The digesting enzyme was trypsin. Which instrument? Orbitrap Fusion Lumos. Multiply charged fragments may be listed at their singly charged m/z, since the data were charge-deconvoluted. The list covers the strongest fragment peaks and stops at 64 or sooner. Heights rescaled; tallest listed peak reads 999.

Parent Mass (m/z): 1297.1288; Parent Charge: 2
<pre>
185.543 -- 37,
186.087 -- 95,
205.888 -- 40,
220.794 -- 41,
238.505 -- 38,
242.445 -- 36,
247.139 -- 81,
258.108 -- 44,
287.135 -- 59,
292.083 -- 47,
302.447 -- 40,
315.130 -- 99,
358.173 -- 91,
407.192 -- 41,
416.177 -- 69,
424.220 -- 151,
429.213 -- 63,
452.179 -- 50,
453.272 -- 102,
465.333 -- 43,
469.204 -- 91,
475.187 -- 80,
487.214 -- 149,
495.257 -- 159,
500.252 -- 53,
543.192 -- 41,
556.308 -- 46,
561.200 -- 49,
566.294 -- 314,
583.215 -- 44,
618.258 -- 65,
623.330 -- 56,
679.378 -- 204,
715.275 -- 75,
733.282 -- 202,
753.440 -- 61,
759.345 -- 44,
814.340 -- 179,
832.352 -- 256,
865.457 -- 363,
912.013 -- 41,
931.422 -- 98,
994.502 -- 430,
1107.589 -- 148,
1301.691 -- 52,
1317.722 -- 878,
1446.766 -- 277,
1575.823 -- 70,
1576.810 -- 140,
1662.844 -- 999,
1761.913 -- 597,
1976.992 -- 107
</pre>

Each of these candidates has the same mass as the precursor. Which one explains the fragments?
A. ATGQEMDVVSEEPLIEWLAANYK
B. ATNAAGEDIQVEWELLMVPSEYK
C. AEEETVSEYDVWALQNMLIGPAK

Which one? A, ATGQEMDVVSEEPLIEWLAANYK. The b and y ion matches total 18 for A, 3 for B and 0 for C.

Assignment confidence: 0.99
Assigned peaks: 424.220 [y3]; 495.257 [y4]; 566.294 [y5]; 679.378 [y6]; 865.457 [y7]; 994.502 [y8]; 1107.589 [y9]; 1317.722 [y11]; 1446.766 [y12]; 1575.823 [y13]; 1662.844 [y14]; 1761.913 [y15]; 358.173 [b4]; 487.214 [b5]; 618.258 [b6]; 733.282 [b7]; 832.352 [b8]; 931.422 [b9]; 407.192 [y3-NH3]; 469.204 [b5-H2O]; 715.275 [b7-H2O]; 814.340 [b8-H2O]; 186.087 [int GQ]; 258.108 [int QE]; 287.135 [int TGQ]; 315.130 [int GQE]; 416.177 [int TGQE]; 429.213 [int IEW]; 453.272 [int EPLI]; 475.187 [int EMDV]; 500.252 [int EWLA]